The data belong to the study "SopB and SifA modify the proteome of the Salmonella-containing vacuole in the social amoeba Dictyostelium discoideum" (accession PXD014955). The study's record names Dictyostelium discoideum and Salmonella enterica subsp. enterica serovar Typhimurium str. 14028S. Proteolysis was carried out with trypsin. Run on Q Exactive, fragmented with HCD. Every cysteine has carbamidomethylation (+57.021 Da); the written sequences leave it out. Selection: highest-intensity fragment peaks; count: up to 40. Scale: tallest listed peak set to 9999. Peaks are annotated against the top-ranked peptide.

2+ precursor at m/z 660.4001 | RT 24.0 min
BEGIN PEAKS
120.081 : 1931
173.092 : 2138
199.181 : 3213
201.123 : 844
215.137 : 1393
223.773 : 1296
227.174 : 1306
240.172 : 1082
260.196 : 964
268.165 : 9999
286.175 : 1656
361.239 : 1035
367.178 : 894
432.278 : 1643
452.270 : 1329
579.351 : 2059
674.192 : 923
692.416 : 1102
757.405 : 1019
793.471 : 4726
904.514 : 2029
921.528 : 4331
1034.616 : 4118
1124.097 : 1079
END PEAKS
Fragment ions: {"260.196": "y_2", "361.239": "y_3", "432.278": "y_4", "579.351": "y_5", "692.416": "y_6", "793.471": "y_7", "921.528": "y_8", "1034.616": "y_9", "173.092": "b_2", "286.175": "b_3", "904.514": "y_8-NH3", "452.270": "y_8-H2O(2+)", "268.165": "b_3-H2O", "199.181": "int. II-CO", "215.137": "int. TI", "227.174": "int. II", "120.081": "imm. F"}
Best match: ATIIQTIFATLK - firm
Modified residues: none; Molecular formula: C62H106N14O17; Error: -0.3 ppm; Cleavages seen: 9 of 11; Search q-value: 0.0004; Protein: Ras-interacting protein RIP3 (ripA, Q9Y0C9); Residues the ladder does not order: A1-T2, L11-K12